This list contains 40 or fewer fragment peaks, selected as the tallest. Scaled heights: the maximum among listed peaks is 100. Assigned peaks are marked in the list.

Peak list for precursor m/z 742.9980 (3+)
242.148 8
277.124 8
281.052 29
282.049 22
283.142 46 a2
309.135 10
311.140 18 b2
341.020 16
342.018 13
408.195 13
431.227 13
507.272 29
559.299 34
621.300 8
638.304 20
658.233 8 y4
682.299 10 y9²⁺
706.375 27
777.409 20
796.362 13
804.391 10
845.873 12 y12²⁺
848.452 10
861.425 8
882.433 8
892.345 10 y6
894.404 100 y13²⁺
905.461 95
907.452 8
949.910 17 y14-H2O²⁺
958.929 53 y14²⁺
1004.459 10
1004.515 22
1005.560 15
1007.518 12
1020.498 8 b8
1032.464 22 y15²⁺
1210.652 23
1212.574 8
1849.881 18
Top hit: YFEPVLDREWSFYC[Carbamidomethyl]C[Carbamidomethyl]R
ID confidence: 99%
PTMs: carbamidomethylation on C14 and carbamidomethylation on C15
Monoisotopic mass: 2225.9663 Da
Precursor mass error: +2.6 ppm
Matched intensity: 36%
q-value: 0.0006
Species: Oncorhynchus mykiss
Observed mass: 2225.972 Da
Order taken from the database: V5-D7, E9-W10, S11-F12, Y13-R16

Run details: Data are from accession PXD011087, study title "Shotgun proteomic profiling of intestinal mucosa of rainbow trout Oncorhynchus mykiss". The analysed material came from Oncorhynchus mykiss. Recorded for this sample: material: posterior intestinal mucosa; treatment: mock exposure (sterile tryptic soya broth); time: 3 days post exposure; extract: FASP tryptic digest. The protein sample was treated with trypsin for digestion. Data were collected on TripleTOF 5600.